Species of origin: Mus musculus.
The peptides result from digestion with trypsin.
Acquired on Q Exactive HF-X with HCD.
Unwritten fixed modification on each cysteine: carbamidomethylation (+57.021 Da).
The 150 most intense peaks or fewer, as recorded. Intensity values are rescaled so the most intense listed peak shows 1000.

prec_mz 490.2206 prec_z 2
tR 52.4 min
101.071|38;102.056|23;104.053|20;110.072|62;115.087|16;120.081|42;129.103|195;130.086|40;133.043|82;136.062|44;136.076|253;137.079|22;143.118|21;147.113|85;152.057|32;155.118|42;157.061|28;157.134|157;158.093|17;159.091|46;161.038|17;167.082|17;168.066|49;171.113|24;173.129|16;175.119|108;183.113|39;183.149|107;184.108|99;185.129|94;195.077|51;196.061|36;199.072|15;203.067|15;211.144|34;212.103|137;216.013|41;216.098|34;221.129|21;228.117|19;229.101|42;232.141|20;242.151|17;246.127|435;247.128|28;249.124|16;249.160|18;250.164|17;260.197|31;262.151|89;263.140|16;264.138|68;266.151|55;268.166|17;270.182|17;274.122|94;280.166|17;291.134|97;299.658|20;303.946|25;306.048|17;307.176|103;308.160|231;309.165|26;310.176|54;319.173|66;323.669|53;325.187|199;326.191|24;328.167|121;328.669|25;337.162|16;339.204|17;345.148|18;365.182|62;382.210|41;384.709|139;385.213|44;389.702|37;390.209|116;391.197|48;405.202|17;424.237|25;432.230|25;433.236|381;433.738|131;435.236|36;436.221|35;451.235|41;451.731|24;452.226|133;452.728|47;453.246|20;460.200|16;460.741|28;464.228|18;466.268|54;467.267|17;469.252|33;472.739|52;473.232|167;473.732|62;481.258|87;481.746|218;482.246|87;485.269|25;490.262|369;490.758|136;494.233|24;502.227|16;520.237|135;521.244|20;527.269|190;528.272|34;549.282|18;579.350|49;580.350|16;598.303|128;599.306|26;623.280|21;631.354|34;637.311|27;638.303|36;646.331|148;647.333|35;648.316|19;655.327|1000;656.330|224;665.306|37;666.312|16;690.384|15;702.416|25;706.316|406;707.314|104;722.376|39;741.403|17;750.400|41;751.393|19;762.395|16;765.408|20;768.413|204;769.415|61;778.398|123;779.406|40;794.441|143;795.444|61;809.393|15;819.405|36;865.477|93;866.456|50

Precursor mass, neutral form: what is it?
978.427 Da, calculated as (m/z − 1.00728) × 2.

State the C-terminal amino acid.
Arginine [R].

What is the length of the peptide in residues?
Length: 7 residues.

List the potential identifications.
  CLWEESR, very strong

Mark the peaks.
102.056 is Imm-E, 133.043 is a1+, 158.093 is y1-NH3+, 159.091 is Imm-W, 175.119 is y1+, 246.127 is a2+, 262.151 is y2+, 274.122 is b2+, 345.148 is y5-NH3++, 391.197 is y3+, 460.200 is b3+, 502.227 is y4-H2O+, 520.237 is y4+, 521.244 is y4+ M+1, 706.316 is y5+, 707.314 is y5+ M+1, 819.405 is y6+

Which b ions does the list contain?
b2 and b3.

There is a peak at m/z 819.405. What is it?
The peak at m/z 819.405 is assigned to y6+, which represents the last 6 residues (LWEESR), charge 1+.

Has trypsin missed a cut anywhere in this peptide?
No site was missed.